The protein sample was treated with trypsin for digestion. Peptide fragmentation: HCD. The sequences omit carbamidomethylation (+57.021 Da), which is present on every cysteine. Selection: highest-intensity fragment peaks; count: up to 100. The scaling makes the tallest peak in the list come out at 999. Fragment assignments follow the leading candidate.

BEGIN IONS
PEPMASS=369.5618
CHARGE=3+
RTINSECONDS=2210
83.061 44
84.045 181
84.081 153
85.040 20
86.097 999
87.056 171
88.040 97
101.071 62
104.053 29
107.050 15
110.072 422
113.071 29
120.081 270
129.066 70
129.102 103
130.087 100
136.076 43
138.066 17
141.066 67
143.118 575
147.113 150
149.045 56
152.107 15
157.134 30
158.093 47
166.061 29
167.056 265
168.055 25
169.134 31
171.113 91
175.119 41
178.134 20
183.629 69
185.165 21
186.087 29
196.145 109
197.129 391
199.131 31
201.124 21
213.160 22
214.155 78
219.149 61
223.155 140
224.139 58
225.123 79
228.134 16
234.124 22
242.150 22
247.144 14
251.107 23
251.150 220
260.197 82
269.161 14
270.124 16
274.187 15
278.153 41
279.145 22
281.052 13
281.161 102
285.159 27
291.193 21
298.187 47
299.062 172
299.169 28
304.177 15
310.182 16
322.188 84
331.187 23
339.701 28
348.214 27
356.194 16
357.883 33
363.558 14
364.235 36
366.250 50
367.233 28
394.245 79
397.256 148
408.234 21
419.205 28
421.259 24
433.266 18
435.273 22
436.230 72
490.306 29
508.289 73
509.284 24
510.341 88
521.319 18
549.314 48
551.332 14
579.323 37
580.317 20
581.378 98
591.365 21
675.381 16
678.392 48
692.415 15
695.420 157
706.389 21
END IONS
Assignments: y1 +K = 147.11, y2 +I = 260.20, y3 +H = 397.26, y3++ = 199.13, y4 +L = 510.34, y5 +A = 581.38, y5++ = 291.19, y6 +N = 695.42, y6++ = 348.21, y8++ +GI = 433.27, b2 +QL = 242.15, b3 +G = 299.17, y1-H2O = 129.10, y1-NH3 = 130.09, y6-NH3 = 678.39, y6-NH3++ = 339.70, b2-H2O = 224.14, b2-NH3 = 225.12, b3-H2O = 281.16, b4-H2O = 394.25, b5-H2O = 508.29, b6-H2O = 579.32, b6-NH3 = 580.32, b7-H2O = 692.42, a1 = 101.07, a2 = 214.16, parent-H2O+++ = 363.56, internal-ALH = 322.19, internal-GINA = 356.19, internal-LHI = 364.24, internal-ALHI = 435.27, internal-NALH = 436.23, Q-NH3 immonium = 84.05, K-NH3 immonium = 84.08, L/I immonium = 86.10, N immonium = 87.06, H immonium = 110.07
Possible sequences:
#1 QLGINALHIK, probability 0.99
PTMs: none | Molecular formula: C50H87N15O13 | Precursor mass error: +2.5 ppm | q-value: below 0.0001